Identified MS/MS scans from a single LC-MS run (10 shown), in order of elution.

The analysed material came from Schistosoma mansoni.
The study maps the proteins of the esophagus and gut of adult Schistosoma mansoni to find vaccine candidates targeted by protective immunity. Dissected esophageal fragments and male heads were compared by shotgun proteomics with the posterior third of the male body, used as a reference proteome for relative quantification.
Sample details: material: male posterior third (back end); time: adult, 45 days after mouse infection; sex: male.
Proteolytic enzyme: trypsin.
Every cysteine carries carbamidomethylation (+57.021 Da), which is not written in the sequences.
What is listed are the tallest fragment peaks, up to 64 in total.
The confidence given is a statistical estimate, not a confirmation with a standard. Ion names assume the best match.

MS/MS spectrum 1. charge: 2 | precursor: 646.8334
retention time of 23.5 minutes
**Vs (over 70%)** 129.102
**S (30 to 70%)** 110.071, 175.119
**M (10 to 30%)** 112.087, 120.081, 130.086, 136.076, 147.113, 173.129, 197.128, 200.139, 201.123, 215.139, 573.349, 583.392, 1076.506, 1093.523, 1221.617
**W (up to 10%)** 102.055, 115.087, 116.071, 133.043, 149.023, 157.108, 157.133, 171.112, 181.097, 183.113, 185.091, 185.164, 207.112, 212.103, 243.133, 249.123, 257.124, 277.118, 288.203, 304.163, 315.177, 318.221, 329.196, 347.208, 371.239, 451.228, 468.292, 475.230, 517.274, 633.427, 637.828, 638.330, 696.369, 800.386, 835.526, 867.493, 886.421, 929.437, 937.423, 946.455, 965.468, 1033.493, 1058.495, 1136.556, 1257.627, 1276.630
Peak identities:
ion	m/z
y1 +R	175.119
y4 +EIR	573.349
y7 +EED	946.455
y8 +F	1093.523
y9 +K	1221.617
b2 +AK	200.139
b3 +F	347.208
y1-H2O	157.108
y6-NH3	800.386
y7-NH3	929.437
y8-NH3	1076.506
b2-NH3	183.113
b3-H2O	329.196
prec-H2O^2	637.828
immonium E	102.055
immonium R-NH3	112.087
immonium F	120.081
Assignment: AKFEEDEIRR, probability 0.99

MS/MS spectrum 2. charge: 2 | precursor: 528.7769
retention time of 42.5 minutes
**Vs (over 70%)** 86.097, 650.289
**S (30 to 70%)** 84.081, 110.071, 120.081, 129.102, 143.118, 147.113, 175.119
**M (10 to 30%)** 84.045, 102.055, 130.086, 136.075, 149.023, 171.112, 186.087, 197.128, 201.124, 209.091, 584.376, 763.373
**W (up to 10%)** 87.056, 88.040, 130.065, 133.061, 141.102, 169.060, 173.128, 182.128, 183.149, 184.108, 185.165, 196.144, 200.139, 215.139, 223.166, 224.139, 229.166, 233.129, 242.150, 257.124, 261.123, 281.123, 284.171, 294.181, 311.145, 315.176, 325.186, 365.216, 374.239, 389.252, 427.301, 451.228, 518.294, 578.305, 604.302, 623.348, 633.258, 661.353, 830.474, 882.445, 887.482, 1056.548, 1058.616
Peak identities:
ion	m/z
y1 +K	147.113
y2 +F	294.181
b6	650.289
b7 +I	763.373
y1-H2O	129.102
y1-NH3	130.086
y3-H2O	389.252
y8-H2O	882.445
b6-NH3	633.258
prec	1056.548
immonium K-NH3	84.081
immonium L/I	86.097
immonium D	88.040
immonium F	120.081
immonium Y	136.075
Assignment: RAGSYDIFK, probability 0.90

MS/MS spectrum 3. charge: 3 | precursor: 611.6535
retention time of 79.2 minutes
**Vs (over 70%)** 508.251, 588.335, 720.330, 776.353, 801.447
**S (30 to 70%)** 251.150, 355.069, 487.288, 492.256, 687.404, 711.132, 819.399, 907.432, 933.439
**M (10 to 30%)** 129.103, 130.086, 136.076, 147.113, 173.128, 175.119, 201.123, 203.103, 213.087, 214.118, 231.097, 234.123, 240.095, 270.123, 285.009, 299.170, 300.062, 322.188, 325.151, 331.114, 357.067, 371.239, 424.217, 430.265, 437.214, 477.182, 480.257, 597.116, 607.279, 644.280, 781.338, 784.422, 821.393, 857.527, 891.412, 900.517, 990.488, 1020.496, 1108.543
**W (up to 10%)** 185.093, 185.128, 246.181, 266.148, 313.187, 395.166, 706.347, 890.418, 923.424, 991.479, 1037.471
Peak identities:
ion	m/z
y1 +K	147.113
y2 +V	246.181
y4 +PS	430.265
y5 +G	487.288
y6 +T	588.335
y7 +V	687.404
y8 +N	801.447
y9 +V	900.517
b2 +LH	251.150
b3 +A	322.188
b4 +D	437.214
b5 +A	508.251
b7 +PD	720.330
b8 +V	819.399
b9 +N	933.439
y1-H2O	129.103
y1-NH3	130.086
y8-NH3	784.422
a5	480.257
internal PS	185.093
internal PD	213.087
internal VN	214.118
internal VNV	313.187
internal HADA	395.166
Assignment: LHADAPDVNVNVTGPSVK, probability 0.99
Another precursor seems to contribute: LSLSNVDGPYR (2+, m/z 610.82): y1 175.119, b2 201.123, y4 492.256, y5 607.279, y6 706.347, y8 907.432

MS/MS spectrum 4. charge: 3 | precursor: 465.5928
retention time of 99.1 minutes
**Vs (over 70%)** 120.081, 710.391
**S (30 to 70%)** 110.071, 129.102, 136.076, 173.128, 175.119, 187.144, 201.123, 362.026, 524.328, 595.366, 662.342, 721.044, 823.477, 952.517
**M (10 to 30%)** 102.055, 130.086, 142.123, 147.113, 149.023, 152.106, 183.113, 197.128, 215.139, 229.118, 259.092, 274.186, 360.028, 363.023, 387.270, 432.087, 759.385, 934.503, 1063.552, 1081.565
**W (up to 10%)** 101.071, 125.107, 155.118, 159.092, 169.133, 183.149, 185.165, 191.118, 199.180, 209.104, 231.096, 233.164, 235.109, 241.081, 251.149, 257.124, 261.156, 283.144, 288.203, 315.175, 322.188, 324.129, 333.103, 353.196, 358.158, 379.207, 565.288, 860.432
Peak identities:
ion	m/z
y1 +R	175.119
y2 +V	274.186
y3 +L	387.270
y4 +H	524.328
y5 +A	595.366
y6 +D	710.391
y7 +I	823.477
y8 +E	952.517
y9 +E	1081.565
b2 +LT	215.139
y8-H2O	934.503
y9-H2O	1063.552
b2-H2O	197.128
a2	187.144
internal AHL	322.188
internal DAH	324.129
internal VEE	358.158
immonium E	102.055
immonium H	110.071
Assignment: LTVEEIDAHLVR, probability 0.99

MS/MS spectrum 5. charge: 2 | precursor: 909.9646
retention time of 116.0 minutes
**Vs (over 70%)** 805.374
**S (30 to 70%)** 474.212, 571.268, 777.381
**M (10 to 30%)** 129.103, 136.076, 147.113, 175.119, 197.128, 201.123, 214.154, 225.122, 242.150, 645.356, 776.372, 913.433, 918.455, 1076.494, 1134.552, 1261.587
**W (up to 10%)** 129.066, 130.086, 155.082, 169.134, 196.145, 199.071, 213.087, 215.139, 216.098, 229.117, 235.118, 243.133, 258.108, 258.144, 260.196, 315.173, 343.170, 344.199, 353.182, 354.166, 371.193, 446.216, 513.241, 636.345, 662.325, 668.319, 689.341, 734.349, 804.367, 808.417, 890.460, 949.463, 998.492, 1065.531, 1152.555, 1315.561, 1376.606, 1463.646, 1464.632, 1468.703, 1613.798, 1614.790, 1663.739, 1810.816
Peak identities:
ion	m/z
y1 +K	147.113
y2 +L	260.196
b2 +QL	242.150
b3 +E	371.193
b10	1076.494
y1-H2O	129.103
y1-NH3	130.086
b2-NH3	225.122
b3-H2O	353.182
b3-NH3	354.166
b12-H2O	1315.561
a2	214.154
Assignment: QLESSESDTVQEIILK, probability 0.90
Another precursor seems to contribute: RGEMPPHIFSISDNAYHNMLQDR (3+, m/z 910.10): y1 175.119, b3 343.170, b4 474.212, b5 571.268, y5 662.325, b6 668.319, y6 776.372, b7 805.374, y7 913.433, b8 918.455, b9 1065.531, b10 1152.555, y11 1376.606, y14 1663.739, y15 1810.816

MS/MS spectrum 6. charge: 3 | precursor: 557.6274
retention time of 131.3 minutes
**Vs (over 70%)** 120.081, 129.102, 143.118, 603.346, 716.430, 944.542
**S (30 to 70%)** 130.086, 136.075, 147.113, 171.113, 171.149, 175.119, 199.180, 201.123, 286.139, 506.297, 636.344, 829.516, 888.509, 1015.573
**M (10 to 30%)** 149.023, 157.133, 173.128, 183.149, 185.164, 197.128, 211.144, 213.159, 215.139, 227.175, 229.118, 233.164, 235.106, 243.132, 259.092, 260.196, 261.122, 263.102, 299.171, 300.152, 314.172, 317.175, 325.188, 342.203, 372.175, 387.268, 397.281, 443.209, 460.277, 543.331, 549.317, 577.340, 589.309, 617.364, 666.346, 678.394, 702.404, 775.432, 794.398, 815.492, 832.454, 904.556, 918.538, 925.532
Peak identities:
ion	m/z
y1 +K	147.113
y2 +I	260.196
y6	794.398
b5	617.364
y1-H2O	129.102
y1-NH3	130.086
immonium F	120.081
Assignment: IKDFLLM(ox)EEEFIK, probability 0.90
Another precursor seems to contribute: GLQLLEEAIK (2+, m/z 557.33): b2 171.113, b3 299.171, y4 460.277, y6 702.404, y7 815.492

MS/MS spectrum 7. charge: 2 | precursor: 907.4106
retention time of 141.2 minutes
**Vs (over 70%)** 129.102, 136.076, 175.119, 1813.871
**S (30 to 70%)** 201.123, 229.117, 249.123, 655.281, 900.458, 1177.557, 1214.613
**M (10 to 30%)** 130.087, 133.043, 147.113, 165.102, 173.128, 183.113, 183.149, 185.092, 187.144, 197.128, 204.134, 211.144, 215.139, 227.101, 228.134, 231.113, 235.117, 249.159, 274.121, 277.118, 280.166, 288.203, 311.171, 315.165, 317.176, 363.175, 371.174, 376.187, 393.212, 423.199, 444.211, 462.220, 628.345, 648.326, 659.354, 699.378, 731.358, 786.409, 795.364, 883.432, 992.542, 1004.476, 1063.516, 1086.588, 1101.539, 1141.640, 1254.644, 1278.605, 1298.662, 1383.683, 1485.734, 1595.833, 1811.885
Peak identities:
ion	m/z
y1 +K	147.113
y2 +G	204.134
y4 +EE	462.220
y6 +SV	648.326
y7 +M(ox)	795.364
y11	1278.605
b2 +ID	229.117
b3 +F	376.187
y1-H2O	129.102
y1-NH3	130.087
y3-H2O	315.165
y4-H2O	444.211
y7-CH4SO	731.358
y9-CH4SO	1004.476
y11-CH4SO	1214.613
a2	201.123
immonium C(cam)	133.043
Assignment: IDFCPLCLM(ox)SVEEGK, probability 0.99

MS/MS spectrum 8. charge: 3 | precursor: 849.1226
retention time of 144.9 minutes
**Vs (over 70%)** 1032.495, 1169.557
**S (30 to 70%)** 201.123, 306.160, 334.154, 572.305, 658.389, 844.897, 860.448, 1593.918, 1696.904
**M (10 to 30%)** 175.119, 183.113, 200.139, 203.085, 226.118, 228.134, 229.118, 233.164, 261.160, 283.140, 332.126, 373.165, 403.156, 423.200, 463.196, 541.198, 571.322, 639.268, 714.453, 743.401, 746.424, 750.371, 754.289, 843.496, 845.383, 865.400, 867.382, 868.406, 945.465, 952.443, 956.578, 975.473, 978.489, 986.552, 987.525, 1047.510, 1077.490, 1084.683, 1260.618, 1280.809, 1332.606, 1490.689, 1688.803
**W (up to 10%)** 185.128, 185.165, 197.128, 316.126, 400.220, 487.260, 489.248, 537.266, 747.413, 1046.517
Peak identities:
ion	m/z
y1 +R	175.119
y6	714.453
y7 +E	843.496
y8 +L	956.578
y9 +K	1084.683
y11 +PV	1280.809
y14 +PSE	1593.918
b2 +AM	203.085
b3 +E	332.126
b8	952.443
Assignment: AMEYLDKTPSEPVKLELIEALR, probability 0.90

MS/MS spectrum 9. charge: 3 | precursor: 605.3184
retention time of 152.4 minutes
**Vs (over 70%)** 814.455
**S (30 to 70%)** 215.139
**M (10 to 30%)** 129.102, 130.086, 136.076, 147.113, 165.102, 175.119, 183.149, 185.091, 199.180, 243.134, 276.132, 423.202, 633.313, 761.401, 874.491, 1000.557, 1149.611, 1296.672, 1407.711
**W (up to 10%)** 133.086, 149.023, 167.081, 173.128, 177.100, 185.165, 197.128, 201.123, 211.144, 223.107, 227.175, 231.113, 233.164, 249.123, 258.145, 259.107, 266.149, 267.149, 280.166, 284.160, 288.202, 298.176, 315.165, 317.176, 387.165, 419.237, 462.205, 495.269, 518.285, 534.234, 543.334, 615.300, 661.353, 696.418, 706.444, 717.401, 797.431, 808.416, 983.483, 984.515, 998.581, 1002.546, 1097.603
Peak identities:
ion	m/z
y1 +K	147.113
y4 +ELE	518.285
y5 +D	633.313
y6 +K	761.401
y7 +I	874.491
y8 +Q	1002.546
y9 +F	1149.611
b2 +LE	243.134
b10	1296.672
y1-H2O	129.102
y1-NH3	130.086
y2-H2O	258.145
y5-H2O	615.300
b11-H2O	1407.711
a2	215.139
internal FQF	423.202
Assignment: LEFQFFQIKDELEK, probability 0.99
Another precursor seems to contribute: IPSVPIANPFR (2+, m/z 605.85): y1 175.119, b2 211.144, b3 298.176, y3 419.237, y6 717.401, y7 814.455, y9 1000.557, y10 1097.603

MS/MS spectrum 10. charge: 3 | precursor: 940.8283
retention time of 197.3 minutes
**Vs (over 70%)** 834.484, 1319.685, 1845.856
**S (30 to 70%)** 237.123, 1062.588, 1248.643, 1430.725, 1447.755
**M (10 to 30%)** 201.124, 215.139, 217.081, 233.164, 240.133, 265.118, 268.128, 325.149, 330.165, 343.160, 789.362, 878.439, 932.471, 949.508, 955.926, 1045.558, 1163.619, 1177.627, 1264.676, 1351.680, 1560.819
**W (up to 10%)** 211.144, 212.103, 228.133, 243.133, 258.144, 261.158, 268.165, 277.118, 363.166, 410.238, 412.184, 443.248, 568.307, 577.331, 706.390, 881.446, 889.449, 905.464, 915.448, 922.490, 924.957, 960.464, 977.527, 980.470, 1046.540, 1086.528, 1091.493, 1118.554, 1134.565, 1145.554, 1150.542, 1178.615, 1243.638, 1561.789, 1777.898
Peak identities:
ion	m/z
y5	577.331
y7 +TR	834.484
y8 +D	949.508
y9 +I	1062.588
y10 +D	1177.627
y11 +A	1248.643
y12 +A	1319.685
y13 +Q	1447.755
y14 +I	1560.819
b4	343.160
b10	1045.558
y8-NH3	932.471
y13-NH3	1430.725
b3-H2O	268.128
b4-H2O	325.149
b12-NH3	1243.638
a3	258.144
internal IS	201.124
internal TI	215.139
internal SE	217.081
internal LF-CO	233.164
internal EL	243.133
internal LF	261.158
internal PGL	268.165
internal ISE	330.165
internal FNT	363.166
internal ISEL	443.248
Assignment: EGVGISELLFNTIQAADIDTRPGLYK, probability 0.90